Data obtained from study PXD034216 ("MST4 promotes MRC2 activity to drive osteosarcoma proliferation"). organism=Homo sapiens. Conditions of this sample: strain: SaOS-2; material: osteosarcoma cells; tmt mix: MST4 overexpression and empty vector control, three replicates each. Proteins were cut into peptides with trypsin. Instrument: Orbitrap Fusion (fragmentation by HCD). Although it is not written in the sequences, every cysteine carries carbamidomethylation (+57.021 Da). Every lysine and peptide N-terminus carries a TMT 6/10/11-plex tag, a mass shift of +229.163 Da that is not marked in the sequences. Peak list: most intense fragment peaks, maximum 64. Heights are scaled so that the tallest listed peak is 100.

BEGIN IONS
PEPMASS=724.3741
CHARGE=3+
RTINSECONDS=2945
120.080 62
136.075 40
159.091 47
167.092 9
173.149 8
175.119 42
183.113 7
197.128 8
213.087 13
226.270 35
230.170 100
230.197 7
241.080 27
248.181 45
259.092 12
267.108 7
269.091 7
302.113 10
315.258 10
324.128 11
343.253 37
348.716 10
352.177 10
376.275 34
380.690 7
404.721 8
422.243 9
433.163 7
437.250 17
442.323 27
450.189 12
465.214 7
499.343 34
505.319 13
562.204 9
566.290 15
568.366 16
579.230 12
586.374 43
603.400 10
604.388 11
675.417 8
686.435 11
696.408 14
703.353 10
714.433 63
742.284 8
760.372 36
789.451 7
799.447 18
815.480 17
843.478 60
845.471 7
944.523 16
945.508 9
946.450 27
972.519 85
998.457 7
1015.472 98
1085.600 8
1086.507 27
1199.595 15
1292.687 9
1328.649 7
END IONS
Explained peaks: tag ion = 230.170; y8 = 1015.472; b7 = 972.519; b5 = 714.433; b6 = 843.478; imm W = 159.091; b4 = 586.374; y1 = 175.119; imm Y = 136.075; b1 = 343.253; y6 = 760.372; b3 = 499.343; y9 = 1086.507; internal EE-H2O = 241.080; y7 = 946.450; b2 = 442.323; y3 = 437.250; a6 = 815.480; a7 = 944.523; b4-H2O = 568.366; y10 = 1199.595; y4 = 566.290; internal EE = 259.092; internal S(-h2o)WGH = 450.189; a5 = 686.435; internal GHE = 324.128; y5 = 703.353; y5(2+) = 352.177; a1 = 315.258; b8 = 1085.600; internal HE = 267.108; y11 = 1328.649; y6(2+) = 380.690; y7-NH3(2+) = 465.214; y8-NH3 = 998.457
Assignment: LVGSQEELAS(-h2o)WGHEYVR (fairly confident)
Mods: dehydration on S10
Chemical formula: C95[13C]4H148N25[15N]O29
Mass error: -0.2 ppm
Matched intensity: 71%
Backbone bonds with an ion: 15 of 16
Protein's organism: Homo sapiens
Observed mass: 2170.100 Da
Stretches of unproven order: Y15-V16